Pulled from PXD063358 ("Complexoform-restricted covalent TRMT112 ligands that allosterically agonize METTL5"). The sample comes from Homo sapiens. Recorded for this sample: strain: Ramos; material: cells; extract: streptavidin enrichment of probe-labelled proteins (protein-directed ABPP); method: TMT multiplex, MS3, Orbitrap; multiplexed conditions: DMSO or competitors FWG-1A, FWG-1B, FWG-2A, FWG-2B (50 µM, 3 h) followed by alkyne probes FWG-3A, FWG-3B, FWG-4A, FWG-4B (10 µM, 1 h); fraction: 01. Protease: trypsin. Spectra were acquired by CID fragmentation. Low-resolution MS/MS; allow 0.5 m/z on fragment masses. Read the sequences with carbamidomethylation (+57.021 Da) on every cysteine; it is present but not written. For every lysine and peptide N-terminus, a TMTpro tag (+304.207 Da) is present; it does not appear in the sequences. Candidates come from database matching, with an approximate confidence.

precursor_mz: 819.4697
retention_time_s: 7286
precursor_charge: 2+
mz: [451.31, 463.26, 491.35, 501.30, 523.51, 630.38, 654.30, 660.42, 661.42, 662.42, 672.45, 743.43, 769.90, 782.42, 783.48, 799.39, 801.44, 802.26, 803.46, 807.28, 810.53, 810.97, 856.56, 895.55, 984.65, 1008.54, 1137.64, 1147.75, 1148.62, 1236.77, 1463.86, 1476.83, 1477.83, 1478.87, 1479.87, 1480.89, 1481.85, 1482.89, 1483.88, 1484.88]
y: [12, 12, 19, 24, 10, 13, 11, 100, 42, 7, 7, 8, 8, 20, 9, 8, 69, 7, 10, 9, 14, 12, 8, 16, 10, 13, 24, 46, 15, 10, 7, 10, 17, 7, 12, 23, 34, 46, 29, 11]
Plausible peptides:
1) WYQLLEVQVR, probability 0.99
Modifications: only the fixed ones; Monoisotopic mass: 1636.9262 Da; Error: -0.8 ppm; Intensity explained: 36%; Backbone bonds with an ion: 8 of 9; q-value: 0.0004; From protein: Antigen peptide transporter 1 (TAP1, Q03518); Protein positions: 348-357; Neutral mass: 1636.925 Da; Residues whose order the peaks leave open: Q8-V9
Marked peaks: 501.30 (y4); 630.38 (y5); 743.43 (y6); 856.56 (y7); 984.65 (y8); 1147.75 (y9); 491.35 (b1); 654.30 (b2); 782.42 (b3); 895.55 (b4); 1008.54 (b5); 1137.64 (b6); 1236.77 (b7); 1463.86 (b9); 463.26 (a1); 810.53 (parent-H2O^2); 783.48 (b3 isotope); 1148.62 (y9 isotope)